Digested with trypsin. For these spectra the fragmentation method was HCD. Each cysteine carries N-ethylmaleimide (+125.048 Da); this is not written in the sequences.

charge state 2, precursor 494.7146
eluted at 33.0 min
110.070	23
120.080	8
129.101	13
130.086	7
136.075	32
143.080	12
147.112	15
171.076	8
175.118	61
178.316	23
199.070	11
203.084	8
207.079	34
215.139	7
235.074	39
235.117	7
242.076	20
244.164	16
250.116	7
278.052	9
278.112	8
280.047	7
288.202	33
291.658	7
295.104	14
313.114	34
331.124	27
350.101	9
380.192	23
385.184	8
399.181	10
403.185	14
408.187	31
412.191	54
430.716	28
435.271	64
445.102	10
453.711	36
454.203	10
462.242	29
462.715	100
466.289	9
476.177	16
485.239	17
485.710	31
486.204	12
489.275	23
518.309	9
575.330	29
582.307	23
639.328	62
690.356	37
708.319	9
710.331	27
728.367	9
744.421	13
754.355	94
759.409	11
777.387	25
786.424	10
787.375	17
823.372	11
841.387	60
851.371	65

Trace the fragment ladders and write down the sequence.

The precursor appears at m/z 494.7146 with charge 2+; its neutral mass is 987.415 Da.

y series read C-terminus first; origin at water plus a proton (19.018):
y1 175.118: +156.100 = R
y2 288.202: +113.084 = L/I
y3 435.271: +147.069 = F
y4 582.307: +147.036 = M(+15.99)
y5 639.328: +57.021 = G
y6 754.355: +115.027 = D
y7 841.387: +87.032 = S
From the final y ion to the whole peptide (MH+): 147.03 = M(+15.99)

b ions: N-terminus first, starting mass one proton (1.007):
b2 235.074: +234.067 = a gap that fits M(+15.99) + S (order open)
b3 350.101: +115.027 = D

Matched to M(ox)SDGM(ox)FLR, 987.415 Da calc. The masses do not tell L from I, so that choice is not read from the ladders.

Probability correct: 0.99
Ions assigned: [(120.080, "immonium F"), (171.076, "b2-CH4SO"), (175.118, "y1"), (207.079, "a2"), (235.074, "b2"), (288.202, "y2"), (291.658, "y4²⁺"), (350.101, "b3"), (412.191, "y7-H2O²⁺"), (435.271, "y3"), (462.715, "precursor-CH4SO²⁺"), (485.710, "precursor-H2O²⁺"), (486.204, "precursor-NH3²⁺"), (518.309, "y4-CH4SO"), (575.330, "y5-CH4SO"), (582.307, "y4"), (639.328, "y5"), (690.356, "y6-CH4SO"), (754.355, "y6"), (777.387, "y7-CH4SO"), (823.372, "y7-H2O"), (841.387, "y7")]